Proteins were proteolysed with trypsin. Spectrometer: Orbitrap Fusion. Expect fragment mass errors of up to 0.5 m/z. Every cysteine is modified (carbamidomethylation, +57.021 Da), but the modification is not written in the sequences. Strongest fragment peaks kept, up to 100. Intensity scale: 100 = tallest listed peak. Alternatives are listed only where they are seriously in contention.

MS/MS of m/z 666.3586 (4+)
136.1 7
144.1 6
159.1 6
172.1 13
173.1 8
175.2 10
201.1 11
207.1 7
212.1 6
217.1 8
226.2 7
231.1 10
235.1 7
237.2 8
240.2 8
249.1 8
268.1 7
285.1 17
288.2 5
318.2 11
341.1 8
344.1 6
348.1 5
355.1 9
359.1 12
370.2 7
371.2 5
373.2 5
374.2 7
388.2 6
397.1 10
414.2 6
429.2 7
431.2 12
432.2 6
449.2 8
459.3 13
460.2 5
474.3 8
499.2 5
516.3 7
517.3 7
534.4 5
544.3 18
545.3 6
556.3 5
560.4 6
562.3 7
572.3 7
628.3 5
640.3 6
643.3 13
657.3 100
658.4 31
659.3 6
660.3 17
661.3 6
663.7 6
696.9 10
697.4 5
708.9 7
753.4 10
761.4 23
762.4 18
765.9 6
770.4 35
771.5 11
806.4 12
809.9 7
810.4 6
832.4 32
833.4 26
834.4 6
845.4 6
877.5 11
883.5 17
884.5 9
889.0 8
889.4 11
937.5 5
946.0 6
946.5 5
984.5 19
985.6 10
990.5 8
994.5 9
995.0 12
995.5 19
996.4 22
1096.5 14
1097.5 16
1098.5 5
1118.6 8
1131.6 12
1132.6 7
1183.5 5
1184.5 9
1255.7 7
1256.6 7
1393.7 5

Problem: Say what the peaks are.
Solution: 136.1 imm. Y; 144.1 a2; 172.1 b2; 268.1 b3-NH3; 285.1 b3; 370.2 y3-H2O; 388.2 y3; 397.1 b4-NH3; 414.2 b4; 459.3 y4; 460.2 y4 M+1; 544.3 b5-NH3; 545.3 b5-NH3 M+1; 572.3 y5; 628.3 y11(2+); 643.3 y6; 657.3 b6-H2O or y18-H2O(3+); 696.9 y12(2+); 753.4 y13(2+); 806.4 y7; 809.9 y14(2+); 845.4 y15(2+); 877.5 y8; 889.4 y16(2+); 946.0 y17(2+); 990.5 y9; 995.0 y18(2+); 1118.6 y10; 1255.7 y11; 1256.6 y11 M+1

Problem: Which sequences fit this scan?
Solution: NGLEFNPNSAIIHHQLAYALAQIK
Assignment confidence: secure, 99%

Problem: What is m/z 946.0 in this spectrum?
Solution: You are looking at y17(2+) at m/z 946.0, which corresponds to the last 17 residues (NSAIIHHQLAYALAQIK), charge 2+.

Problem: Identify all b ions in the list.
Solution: b2, b3 and b4.

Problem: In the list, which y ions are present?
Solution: y3, y4, y5, y6, y7, y8, y9, y10, y11, y12, y13, y14, y15, y16, y17 and y18.